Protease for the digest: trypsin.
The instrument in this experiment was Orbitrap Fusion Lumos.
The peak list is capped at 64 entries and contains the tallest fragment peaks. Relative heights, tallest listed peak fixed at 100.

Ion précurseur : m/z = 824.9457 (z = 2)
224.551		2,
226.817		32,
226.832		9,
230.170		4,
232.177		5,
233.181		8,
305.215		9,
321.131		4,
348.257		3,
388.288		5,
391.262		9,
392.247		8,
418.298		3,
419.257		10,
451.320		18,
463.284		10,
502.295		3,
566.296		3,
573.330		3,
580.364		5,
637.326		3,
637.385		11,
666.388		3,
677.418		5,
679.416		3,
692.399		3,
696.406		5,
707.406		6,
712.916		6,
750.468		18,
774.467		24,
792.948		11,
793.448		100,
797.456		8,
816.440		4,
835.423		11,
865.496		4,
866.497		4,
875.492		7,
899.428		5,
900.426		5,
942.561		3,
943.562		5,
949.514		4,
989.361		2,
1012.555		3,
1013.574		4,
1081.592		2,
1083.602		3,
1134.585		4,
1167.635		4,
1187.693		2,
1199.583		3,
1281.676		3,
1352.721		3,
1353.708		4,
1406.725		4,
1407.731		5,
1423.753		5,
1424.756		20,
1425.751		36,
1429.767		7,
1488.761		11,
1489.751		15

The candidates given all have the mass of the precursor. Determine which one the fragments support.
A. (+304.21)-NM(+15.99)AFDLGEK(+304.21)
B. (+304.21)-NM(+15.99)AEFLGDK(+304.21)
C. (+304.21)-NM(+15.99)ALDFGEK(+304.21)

A fits best.

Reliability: confident
Assignments:
| m/z | ion |
|---|---|
| 451.32 | y1+ |
| 580.36 | y2+ |
| 637.39 | y3+ |
| 750.47 | y4+ |
| 865.50 | y5+ |
| 1012.56 | y6+ |
| 1083.60 | y7+ |
| 419.26 | b1+ |
| 566.30 | b2+ |
| 637.33 | b3+ |
| 899.43 | b5+ |
| 502.30 | b2-CH4SO+ |
| 573.33 | b3-CH4SO+ |
| 835.42 | b5-CH4SO+ |
| 391.26 | a1+ |
| 792.95 | parent-CH4SO++ |
| 816.44 | parent-NH3++ |
| 305.22 | whole tag |
| 866.50 | y5+ M+1 |
| 900.43 | b5+ M+1 |
Apparently also in the isolation window: (+304.21)-SAPFPAPPEK(+304.21) (2+), giving b2+ 463.28, y3+ 677.42, b4+ 707.41, y4+ 774.47, b6+ 875.49, y6+ 942.56